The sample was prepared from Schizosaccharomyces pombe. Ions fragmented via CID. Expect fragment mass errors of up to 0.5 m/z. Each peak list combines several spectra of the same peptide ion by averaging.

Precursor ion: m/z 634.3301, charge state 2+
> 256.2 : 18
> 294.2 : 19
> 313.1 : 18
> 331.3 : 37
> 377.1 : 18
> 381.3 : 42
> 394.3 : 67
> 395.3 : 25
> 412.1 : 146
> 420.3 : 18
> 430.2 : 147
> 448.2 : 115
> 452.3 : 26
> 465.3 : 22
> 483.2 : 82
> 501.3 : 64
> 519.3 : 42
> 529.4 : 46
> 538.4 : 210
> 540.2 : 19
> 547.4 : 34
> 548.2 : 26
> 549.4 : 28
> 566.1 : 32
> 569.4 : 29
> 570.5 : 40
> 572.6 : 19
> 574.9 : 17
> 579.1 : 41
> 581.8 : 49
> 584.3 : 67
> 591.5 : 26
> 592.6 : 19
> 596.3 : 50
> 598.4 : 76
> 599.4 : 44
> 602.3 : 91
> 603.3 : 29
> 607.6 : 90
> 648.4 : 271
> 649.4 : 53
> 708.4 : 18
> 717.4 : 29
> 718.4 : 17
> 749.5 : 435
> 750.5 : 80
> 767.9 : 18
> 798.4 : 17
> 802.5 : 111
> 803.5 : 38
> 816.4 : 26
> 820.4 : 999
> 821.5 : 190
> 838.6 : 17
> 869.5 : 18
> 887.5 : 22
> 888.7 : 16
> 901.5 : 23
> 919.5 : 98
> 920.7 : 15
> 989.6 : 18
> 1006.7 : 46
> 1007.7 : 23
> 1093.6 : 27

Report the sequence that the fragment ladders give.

Precursor m/z 634.3301 at 2+ works out to 1266.646 Da neutral mass.

Beginning at water plus a proton (19.018), read the y ions from the C-terminus:
y2 294.2: +275.2 = maybe F + K/Q, or K/Q + M(+15.99); order not shown
y3 381.3: +87.1 = S
y4 452.3: +71.0 = A
y6 648.4: +196.1 = maybe P + V; order not shown
y7 749.5: +101.1 = T
y8 820.4: +70.9 = A
y9 919.5: +99.1 = V
y10 1006.7: +87.2 = S
Subtracting the last y ion from MH+: 261.0 = maybe F + N, or M(+15.99) + N; order not shown

The b series is read from the N-terminus and starts from a proton (1.007):
b? 448.2: +447.2 = residues left unassigned
b? 519.3: +71.1 = A
b? 717.4: +198.1 = maybe P + T, or V + V; order not shown
b? 816.4: +99.0 = V
b? 887.5: +71.1 = A
Last b ion to MH+ minus water: 362.1 = residues left unassigned

Joining the ladders at b 717.4 and y 648.4: 97.1 = P

Combined: (261.0 Da)SVATPVAS(275.2 Da). These steps give only the mass of each gap.

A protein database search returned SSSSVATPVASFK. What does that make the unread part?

SSS weighs 261.096, for the gap of 261.0.
FK weighs 275.163, for the gap of 275.2.
Its calculated mass is 1266.646 Da, and the precursor gives 1266.646.

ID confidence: 99%
Explained peaks: 294.2 y2, 381.3 y3, 430.2 b5-H2O, 448.2 b5, 452.3 y4, 501.3 b6-H2O, 519.3 b6, 538.4 y11-H2O^2, 547.4 y11^2, 602.3 b7-H2O, 603.3 b7-H2O M+1, 648.4 y6, 649.4 y6 M+1, 717.4 b8, 718.4 b8 M+1, 749.5 y7, 750.5 y7 M+1, 798.4 b9-H2O, 802.5 y8-H2O, 816.4 b9, 820.4 y8, 821.5 y8 M+1, 869.5 b10-H2O, 887.5 b10, 901.5 y9-H2O, 919.5 y9, 1006.7 y10, 1007.7 y10 M+1